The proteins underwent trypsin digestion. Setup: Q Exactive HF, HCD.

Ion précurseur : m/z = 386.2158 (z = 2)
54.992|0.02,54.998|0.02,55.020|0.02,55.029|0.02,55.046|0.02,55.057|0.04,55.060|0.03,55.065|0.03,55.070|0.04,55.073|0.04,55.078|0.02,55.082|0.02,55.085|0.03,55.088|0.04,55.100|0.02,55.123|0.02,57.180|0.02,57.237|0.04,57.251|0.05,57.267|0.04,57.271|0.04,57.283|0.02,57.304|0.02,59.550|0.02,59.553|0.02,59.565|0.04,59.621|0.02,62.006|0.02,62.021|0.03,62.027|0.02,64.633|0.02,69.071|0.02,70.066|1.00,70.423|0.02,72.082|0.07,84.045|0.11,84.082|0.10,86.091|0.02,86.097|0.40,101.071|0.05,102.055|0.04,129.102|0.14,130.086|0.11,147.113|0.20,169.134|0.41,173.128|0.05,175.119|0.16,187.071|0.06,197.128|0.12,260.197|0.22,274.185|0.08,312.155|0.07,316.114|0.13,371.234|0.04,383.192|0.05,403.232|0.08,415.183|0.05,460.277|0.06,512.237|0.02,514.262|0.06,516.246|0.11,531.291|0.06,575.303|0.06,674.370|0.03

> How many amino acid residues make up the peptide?
The peptide is 7 residues long.

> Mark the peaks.
147.113 (y1) | 260.197 (y2) | 460.277 (y4) | 575.303 (y5) | 674.370 (y6) | 197.128 (b2) | 312.155 (b3) | 383.192 (b4) | 512.237 (b5) | 129.102 (y1-18) | 130.086 (y1-17) | 169.134 (a2) | 187.071 (DA internal) | 316.114 (DAE internal) | 415.183 (VDAE internal) | 70.066 (imm P) | 72.082 (imm V) | 84.045 (imm E-18) | 84.082 (imm K-17) | 86.097 (imm L/I) | 102.055 (imm E)

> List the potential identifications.
PVDAEIK
Conf.: high

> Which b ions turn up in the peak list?
b2, b3, b4 and b5.

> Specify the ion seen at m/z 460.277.
Assignment for m/z 460.277: y4, i.e. the last 4 residues (AEIK), charge 1+.

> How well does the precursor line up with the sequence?
Error -0.5 ppm vs. calculated m/z 386.2160.